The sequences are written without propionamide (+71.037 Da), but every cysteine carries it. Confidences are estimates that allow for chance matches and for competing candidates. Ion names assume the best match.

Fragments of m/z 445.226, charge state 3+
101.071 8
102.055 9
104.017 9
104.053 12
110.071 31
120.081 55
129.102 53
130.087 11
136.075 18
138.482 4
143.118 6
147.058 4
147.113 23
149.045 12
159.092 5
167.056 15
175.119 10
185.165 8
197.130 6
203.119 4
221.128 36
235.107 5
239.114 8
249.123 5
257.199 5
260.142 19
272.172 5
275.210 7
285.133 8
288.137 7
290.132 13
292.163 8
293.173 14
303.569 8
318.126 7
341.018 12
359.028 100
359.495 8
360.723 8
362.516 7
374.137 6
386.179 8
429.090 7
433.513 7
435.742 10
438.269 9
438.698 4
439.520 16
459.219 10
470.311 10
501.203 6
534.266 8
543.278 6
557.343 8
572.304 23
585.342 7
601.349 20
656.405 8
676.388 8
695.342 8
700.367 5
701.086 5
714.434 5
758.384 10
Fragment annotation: 147.113 [y1], 275.210 [y2], 438.269 [y3], 585.342 [y4], 293.173 [y4(2+)], 700.367 [y5], 543.278 [y8(2+)], 362.516 [y8(3+)], 249.123 [b2], 386.179 [b3], 129.102 [y1-H2O], 130.087 [y1-NH3], 257.199 [y2-H2O], 534.266 [y8-H2O(2+)], 221.128 [a2], 110.071 [imm(H)], 120.081 [imm(F)], 136.075 [imm(Y)]
Proposed peptide: TFHTFDFYKK
Confidence: 99%
Not ruled out: n/a
Modified residues: none | Chemical formula: C66H88N14O16 | Monoisotopic mass: 1332.6503 Da | Cleavages seen: 7 of 9 | Protein match: Large ribosomal subunit protein mL38 (MRPL38, Q3ZBF3) | Residues: 297-306 | Taxon: Bos taurus | Neutral mass: 1332.656 Da

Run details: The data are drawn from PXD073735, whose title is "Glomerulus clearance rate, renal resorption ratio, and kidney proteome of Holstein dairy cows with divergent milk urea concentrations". The sample derives from Bos taurus. Recorded for this sample: strain: German Holstein; material: kidney cortex and medulla; medium: total mixed ration, 15% crude protein. The digesting enzyme was trypsin. Acquired on Q Exactive HF.